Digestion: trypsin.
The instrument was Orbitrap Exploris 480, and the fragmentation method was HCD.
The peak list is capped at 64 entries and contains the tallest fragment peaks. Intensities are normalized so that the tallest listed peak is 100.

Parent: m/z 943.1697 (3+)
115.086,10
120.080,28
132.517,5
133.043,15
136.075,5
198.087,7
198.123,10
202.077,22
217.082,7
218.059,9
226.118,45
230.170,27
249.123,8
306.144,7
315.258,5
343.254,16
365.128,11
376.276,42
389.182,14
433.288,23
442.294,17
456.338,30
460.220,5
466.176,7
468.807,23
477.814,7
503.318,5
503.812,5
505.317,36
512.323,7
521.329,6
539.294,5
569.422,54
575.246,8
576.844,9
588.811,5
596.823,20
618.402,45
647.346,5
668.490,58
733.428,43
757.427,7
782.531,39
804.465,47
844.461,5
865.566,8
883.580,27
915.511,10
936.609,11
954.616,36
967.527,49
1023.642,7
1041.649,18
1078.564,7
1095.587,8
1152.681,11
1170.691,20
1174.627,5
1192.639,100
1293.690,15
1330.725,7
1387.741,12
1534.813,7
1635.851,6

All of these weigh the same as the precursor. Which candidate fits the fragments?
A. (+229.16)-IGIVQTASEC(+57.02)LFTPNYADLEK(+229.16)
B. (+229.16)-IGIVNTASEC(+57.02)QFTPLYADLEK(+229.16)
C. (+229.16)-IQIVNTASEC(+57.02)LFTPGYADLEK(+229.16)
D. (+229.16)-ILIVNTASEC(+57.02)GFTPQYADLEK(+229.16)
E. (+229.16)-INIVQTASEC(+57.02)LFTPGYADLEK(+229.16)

Option D, (+229.16)-ILIVNTASEC(+57.02)GFTPQYADLEK(+229.16).

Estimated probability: 99%
Matched peaks:
376.28,y1
505.32,y2
618.40,y3
733.43,y4
804.47,y5
967.53,y6
1095.59,y7
1192.64,y8
596.82,y8 2+
1293.69,y9
647.35,y9 2+
343.25,b1
456.34,b2
569.42,b3
668.49,b4
782.53,b5
883.58,b6
954.62,b7
1041.65,b8
1170.69,b9
1330.73,b10
1387.74,b11
1534.81,b12
1635.85,b13
1078.56,y7-NH3
539.29,y7-H2O 2+
1174.63,y8-H2O
865.57,b6-H2O
936.61,b7-H2O
1023.64,b8-H2O
1152.68,b9-H2O
315.26,a1
198.12,int(PQ-CO)
217.08,int(SE)
218.06,int(C(+57.02)G)
226.12,int(PQ)
249.12,int(FT)
306.14,int(GFT)
365.13,int(C(+57.02)GF)
389.18,int(PQY)
460.22,int(PQYA)
466.18,int(C(+57.02)GFT)
575.25,int(PQYAD)
120.08,immonium F
133.04,immonium C(cam)
136.08,immonium Y
230.17,cleaved tag